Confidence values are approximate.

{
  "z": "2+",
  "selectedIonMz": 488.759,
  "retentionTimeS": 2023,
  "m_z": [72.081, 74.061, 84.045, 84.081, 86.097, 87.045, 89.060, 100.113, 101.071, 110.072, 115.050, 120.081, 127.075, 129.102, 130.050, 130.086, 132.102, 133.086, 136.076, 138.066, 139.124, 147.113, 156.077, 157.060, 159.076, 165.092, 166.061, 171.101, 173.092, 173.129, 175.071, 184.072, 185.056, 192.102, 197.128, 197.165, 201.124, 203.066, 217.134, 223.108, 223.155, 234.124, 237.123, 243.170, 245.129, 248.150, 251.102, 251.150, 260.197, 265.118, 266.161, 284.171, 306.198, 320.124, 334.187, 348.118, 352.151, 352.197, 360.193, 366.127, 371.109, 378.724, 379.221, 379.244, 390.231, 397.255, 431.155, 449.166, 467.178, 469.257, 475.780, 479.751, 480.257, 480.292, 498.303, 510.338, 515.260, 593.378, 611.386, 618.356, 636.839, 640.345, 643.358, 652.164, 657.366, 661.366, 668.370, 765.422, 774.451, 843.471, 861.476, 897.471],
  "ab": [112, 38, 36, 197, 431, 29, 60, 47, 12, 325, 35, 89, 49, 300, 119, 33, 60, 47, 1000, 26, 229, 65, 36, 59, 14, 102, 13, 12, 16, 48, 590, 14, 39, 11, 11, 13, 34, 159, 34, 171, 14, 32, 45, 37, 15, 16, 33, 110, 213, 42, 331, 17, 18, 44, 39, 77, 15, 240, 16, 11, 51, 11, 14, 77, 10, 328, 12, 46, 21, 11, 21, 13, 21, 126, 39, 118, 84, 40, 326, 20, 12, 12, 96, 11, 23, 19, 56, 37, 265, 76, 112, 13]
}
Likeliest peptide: DSYTLHKI
Match probability: 99%
Formula: C44H69N11O14
Calculated monoisotopic mass: 975.5025 Da
Intensity explained: 72%
Backbone bonds with an ion: 7 of 7
Protein: 26S proteasome regulatory subunit 8 (PSMC5, P62195)
Residues: 119-126
Taxon: Homo sapiens
Observed mass: 975.503 Da
Order taken from the database: none
Peak identities:
  74.06 imm. T
  84.08 imm. K-17
  86.10 imm. L/I
  110.07 imm. H
  132.10 y1
  136.08 imm. Y
  175.07 a2
  185.06 b2-18
  203.07 b2
  223.11 int. SY-28
  223.16 int. LH-28
  237.12 int. YT-28
  243.17 y2-17
  251.10 int. SY
  251.15 int. LH
  260.20 y2
  265.12 int. YT
  266.16 int. HK
  306.20 y5(2+)
  334.19 int. TLH-18
  348.12 b3-18
  352.15 int. SYT
  352.20 int. TLH
  366.13 b3
  378.72 y6-18(2+)
  379.22 y6-17(2+)
  379.24 y3-18
  397.26 y3
  449.17 b4-18
  467.18 b4
  479.75 precursor-18(2+)
  480.29 int. TLHK
  510.34 y4
  515.26 int. YTLH
  593.38 y5-18
  611.39 y5
  774.45 y6
  843.47 y7-18
  861.48 y7

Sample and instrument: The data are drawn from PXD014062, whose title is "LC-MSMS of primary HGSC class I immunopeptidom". The sample was obtained from Homo sapiens. Experimental condition: material: ovarian tumor tissue; clinical group: high-grade serous ovarian carcinoma; extract: MHC class I immunoprecipitated peptides (W6/32). The peptides were not produced by a protease digestion step. Which instrument? Q Exactive HF.